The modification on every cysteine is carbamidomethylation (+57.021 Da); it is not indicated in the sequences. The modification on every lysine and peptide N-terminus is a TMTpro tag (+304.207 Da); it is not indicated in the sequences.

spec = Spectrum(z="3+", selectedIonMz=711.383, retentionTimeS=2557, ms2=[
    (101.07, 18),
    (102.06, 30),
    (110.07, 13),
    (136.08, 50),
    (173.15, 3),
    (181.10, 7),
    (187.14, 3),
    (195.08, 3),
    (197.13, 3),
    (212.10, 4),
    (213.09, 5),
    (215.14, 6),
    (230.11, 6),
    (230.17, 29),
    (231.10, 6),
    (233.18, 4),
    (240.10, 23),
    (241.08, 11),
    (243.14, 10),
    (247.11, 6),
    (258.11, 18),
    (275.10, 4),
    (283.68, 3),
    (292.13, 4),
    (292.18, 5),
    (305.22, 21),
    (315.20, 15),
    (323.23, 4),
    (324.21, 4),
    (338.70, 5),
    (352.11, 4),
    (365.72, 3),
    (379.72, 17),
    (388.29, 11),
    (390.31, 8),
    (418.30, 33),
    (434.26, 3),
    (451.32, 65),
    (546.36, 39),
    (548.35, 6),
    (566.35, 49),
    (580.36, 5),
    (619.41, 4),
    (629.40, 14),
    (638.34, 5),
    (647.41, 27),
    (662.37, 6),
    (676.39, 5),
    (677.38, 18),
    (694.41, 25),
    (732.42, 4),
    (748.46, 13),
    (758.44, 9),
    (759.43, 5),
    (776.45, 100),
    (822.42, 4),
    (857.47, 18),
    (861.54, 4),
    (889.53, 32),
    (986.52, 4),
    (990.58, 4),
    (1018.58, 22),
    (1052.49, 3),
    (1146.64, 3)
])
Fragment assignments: 451.32 [y1 +K] | 566.35 [y2 +D] | 283.68 [y2(2+)] | 694.41 [y3 +Q] | 857.47 [y4 +Y] | 986.52 [y5 +E] | 418.30 [b1 +L] | 546.36 [b2 +Q] | 647.41 [b3 +T] | 776.45 [b4 +E] | 889.53 [b5 +L] | 1018.58 [b6 +E] | 1146.64 [b7 +Q] | 676.39 [y3-H2O] | 677.38 [y3-NH3] | 338.70 [y3-H2O(2+)] | 629.40 [b3-H2O] | 758.44 [b4-H2O] | 759.43 [b4-NH3] | 390.31 [a1] | 619.41 [a3] | 748.46 [a4] | 861.54 [a5] | 212.10 [internal QT-H2O] | 213.09 [internal TE-H2O] | 215.14 [internal EL-CO] | 230.11 [internal QT] | 231.10 [internal TE] | 240.10 [internal EQ-H2O] | 243.14 [internal EL] | 258.11 [internal EQ] | 292.13 [internal YQ] | 101.07 [imm(Q)] | 102.06 [imm(E)] | 136.08 [imm(Y)] | 305.22 [intact tag]
Assignment: LQTELEQEYQDK
Confidence in the match: 0.99
Modified residues: only the fixed ones | Monoisotopic mass: 2131.1294 Da | Explained intensity: 79% | Bond coverage: 11 of 11 | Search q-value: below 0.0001 | Neutral mass: 2131.127 Da

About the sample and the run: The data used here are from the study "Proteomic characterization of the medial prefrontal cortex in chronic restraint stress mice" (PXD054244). This sample is of Mus musculus origin. Sample details: material: medial prefrontal cortex. Proteins were digested with trypsin. The mass spectrometer used for acquisition was Orbitrap Fusion Lumos.